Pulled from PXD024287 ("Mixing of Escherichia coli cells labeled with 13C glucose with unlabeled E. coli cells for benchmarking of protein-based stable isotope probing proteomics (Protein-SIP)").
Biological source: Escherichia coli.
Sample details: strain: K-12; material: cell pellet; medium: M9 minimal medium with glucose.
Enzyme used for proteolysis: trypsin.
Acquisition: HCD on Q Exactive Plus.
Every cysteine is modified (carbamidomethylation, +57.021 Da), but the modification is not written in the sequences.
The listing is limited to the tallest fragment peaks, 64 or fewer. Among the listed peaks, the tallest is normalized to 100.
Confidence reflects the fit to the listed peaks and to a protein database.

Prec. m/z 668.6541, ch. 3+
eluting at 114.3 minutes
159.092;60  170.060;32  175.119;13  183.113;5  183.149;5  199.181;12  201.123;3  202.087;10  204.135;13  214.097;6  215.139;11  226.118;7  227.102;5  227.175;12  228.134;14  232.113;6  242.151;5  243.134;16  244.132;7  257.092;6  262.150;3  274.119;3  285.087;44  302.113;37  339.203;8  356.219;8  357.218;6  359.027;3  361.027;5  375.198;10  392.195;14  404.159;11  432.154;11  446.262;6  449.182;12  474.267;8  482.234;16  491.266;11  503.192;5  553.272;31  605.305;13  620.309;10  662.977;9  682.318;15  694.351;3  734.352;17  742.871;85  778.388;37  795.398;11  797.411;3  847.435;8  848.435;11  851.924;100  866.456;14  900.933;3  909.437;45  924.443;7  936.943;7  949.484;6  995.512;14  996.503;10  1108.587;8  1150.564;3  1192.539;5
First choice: WDFAPLQSLELEAGYSR with a sodium ion in place of a proton (+21.982 Da) (unlocalised)
Confidence: strong
Runners-up: none
From protein: Ferrienterobactin receptor (fepA, P05825)
Protein positions: 261-277
Protein's organism: Escherichia coli
Labelled peaks: 175.119 is y1; 262.150 is y2; 482.234 is y4; 553.272 is y5; 682.318 is y6; 795.398 is y7; 694.351 is y12++; 742.871 is y13++; 778.388 is y14++; 851.924 is y15++; 909.437 is y16++; 302.113 is b2; 449.182 is b3; 734.352 is y13-NH3++; 1192.539 is b10-NH3; 274.119 is a2; 662.977 is precursor-NH3+++; 183.113 is int(SL-H2O); 201.123 is int(SL); 215.139 is int(LE-CO); 242.151 is int(LQ); 243.134 is int(LE); 339.203 is int(PLQ); 159.092 is imm(W)